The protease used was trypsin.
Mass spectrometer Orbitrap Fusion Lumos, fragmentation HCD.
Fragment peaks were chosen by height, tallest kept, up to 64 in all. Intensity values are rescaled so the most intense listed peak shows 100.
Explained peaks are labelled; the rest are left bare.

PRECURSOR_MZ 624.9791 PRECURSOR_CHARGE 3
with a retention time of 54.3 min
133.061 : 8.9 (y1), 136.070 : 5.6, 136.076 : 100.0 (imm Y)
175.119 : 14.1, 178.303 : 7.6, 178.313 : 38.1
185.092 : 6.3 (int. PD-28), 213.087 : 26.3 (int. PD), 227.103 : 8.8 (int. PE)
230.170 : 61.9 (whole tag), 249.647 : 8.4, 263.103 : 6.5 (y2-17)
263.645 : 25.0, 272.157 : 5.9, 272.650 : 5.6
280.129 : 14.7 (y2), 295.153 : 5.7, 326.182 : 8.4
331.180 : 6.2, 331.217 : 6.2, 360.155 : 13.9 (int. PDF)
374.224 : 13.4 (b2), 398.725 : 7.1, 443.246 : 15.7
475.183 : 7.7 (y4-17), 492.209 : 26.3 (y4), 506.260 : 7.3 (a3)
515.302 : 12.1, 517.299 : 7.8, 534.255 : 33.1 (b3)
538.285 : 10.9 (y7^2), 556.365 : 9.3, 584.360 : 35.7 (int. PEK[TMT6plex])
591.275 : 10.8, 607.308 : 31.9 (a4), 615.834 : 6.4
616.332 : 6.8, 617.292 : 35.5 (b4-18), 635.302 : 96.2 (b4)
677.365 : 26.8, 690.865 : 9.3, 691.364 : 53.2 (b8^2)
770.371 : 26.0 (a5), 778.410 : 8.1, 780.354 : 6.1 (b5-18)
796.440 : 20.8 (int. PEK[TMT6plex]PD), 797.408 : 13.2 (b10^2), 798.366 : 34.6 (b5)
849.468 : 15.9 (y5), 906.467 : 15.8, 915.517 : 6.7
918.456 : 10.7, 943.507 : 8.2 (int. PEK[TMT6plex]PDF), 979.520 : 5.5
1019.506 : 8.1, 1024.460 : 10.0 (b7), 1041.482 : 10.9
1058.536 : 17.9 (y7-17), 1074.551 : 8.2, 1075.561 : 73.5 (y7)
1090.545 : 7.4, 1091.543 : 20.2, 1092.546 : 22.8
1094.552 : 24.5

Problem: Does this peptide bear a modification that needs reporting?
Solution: Yes, report a TMT 6/10/11-plex tag on the N-terminus, carbamidomethylation on C3 and a TMT 6/10/11-plex tag on K8.

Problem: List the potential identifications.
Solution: [TMT6plex]-SGC[Carbamidomethyl]TYPEK[TMT6plex]PDFN
Confidence: near certain, 99%

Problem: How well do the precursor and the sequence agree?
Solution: The calculated m/z is 624.9783, so the error is +1.3 ppm.

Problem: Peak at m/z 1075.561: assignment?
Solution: You are looking at y7 at m/z 1075.561, which corresponds to the last 7 residues (PEKPDFN), charge 1+.

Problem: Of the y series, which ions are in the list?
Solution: y1, y2, y4, y5 and y7.